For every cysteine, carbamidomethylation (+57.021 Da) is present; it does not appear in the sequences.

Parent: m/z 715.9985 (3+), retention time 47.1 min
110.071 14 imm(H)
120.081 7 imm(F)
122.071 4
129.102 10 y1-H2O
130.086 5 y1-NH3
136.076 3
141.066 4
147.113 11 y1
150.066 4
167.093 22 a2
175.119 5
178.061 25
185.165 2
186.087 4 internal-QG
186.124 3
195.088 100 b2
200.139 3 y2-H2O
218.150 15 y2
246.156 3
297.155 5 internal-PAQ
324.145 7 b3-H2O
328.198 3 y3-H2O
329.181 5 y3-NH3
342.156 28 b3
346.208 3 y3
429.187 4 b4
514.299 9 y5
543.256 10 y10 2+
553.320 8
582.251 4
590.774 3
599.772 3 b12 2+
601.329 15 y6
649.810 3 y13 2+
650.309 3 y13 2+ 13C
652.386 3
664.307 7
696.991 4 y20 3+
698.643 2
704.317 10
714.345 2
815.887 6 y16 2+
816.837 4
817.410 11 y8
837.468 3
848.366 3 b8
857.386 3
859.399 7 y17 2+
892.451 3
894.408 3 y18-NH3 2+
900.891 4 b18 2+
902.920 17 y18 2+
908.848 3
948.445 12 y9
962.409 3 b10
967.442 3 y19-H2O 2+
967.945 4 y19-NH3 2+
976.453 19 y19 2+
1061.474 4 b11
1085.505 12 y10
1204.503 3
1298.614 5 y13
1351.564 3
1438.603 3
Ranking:
#1 GHFSSGFQGGVHMTDSPAQAK	99%
Modifications: none | Formula: C92H136N28O30S | Theoretical neutral mass: 2144.9698 Da | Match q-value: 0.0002 | Protein's organism: Phaffia rhodozyma | Residues whose order the peaks leave open: G6-Q8, T14-D15, P17-A18

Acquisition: Species: Phaffia rhodozyma. Recorded for this sample: strain: CBS 6938; material: cells; time: 12 h culture; extract: K-ε-GG ubiquitin remnant peptide enrichment. The peptides result from digestion with trypsin. Peptides were fragmented with HCD and the spectra were recorded on Q Exactive HF-X.